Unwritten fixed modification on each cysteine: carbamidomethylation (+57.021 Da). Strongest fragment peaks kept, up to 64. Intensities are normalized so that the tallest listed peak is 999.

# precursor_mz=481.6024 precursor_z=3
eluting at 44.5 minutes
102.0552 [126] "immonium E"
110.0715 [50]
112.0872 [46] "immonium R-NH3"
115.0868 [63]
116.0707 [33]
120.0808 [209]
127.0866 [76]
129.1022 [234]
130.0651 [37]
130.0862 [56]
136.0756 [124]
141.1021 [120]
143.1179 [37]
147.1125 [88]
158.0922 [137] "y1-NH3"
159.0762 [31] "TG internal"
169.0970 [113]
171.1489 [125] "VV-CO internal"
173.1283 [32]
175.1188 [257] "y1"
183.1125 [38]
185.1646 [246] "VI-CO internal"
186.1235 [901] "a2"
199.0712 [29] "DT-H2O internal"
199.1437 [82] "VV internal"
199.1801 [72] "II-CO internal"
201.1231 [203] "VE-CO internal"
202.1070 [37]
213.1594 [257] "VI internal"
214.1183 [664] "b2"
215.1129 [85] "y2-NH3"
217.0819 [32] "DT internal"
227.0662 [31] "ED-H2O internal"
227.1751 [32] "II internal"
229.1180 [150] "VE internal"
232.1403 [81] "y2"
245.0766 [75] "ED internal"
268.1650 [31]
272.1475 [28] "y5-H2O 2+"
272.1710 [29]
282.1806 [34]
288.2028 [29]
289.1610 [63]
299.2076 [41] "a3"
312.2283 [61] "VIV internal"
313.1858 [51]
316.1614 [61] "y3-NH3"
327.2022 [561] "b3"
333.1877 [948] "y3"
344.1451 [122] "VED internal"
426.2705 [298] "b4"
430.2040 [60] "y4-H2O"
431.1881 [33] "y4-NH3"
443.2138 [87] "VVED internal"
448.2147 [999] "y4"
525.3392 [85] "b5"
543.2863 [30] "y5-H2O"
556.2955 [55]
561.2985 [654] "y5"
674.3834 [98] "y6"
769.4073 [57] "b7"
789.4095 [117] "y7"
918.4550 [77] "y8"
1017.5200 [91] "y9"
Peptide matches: {"NVIVVEDIIDTGR": 0.99}
Modified residues: none | Chemical formula: C62H107N17O22 | Calculated monoisotopic mass: 1441.7777 Da | Mass error: +5.3 ppm | Bonds covered: 11 of 12 | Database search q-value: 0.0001 | From protein: Hypoxanthine phosphoribosyltransferase (hpt, C7G8G3) | Residues: 93-105 | Species: Roseburia intestinalis

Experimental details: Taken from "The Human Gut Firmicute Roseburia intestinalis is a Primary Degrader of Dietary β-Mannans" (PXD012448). Sampled organism(s): Roseburia intestinalis L1-82. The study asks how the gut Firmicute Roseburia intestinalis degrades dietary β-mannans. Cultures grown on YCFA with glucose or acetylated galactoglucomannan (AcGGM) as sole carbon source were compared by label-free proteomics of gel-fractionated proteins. The sample: strain: L1-82; genome: PRJNA30005; medium: YCFA with 0.5% glucose; time: mid-exponential phase. The peptides result from digestion with trypsin. The measurements used Q Exactive as the mass spectrometer and HCD for fragmentation.